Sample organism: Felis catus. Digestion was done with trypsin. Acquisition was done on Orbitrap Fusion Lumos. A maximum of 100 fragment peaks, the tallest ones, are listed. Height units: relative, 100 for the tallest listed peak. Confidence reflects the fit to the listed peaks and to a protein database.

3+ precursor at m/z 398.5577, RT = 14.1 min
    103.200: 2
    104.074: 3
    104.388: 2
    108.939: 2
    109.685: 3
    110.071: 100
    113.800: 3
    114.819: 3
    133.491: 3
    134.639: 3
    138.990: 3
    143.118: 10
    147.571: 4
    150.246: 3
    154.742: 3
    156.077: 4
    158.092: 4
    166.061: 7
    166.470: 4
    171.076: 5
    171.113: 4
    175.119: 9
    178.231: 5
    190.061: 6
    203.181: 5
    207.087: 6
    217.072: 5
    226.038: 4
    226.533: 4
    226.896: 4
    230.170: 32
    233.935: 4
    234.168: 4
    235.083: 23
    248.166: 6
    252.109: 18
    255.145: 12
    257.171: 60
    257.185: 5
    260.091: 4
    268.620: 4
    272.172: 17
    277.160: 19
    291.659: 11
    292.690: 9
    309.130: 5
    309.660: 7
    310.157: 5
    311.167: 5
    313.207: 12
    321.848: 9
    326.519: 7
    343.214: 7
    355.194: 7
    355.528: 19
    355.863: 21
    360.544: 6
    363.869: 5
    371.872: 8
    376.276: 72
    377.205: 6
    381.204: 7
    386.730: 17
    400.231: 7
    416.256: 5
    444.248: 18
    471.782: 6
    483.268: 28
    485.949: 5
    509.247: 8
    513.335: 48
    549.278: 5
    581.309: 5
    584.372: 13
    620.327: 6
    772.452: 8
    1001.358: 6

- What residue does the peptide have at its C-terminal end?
  Residue: lysine (K).

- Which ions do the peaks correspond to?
  110.071 (immonium H), 143.118 (GI-28 internal), 171.113 (GI internal), 230.170 (tag ion), 235.083 (b2-17), 252.109 (b2), 257.171 (y2^2), 292.690 (y3^2), 309.130 (b3), 343.214 (y4^2), 360.544 (y8^3), 376.276 (y1), 386.730 (y5^2), 471.782 (y7^2), 509.247 (b5), 513.335 (y2), 584.372 (y3), 772.452 (y5)

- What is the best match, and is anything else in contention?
  - NHGISTAHK(+229.16) (confidence 0.99)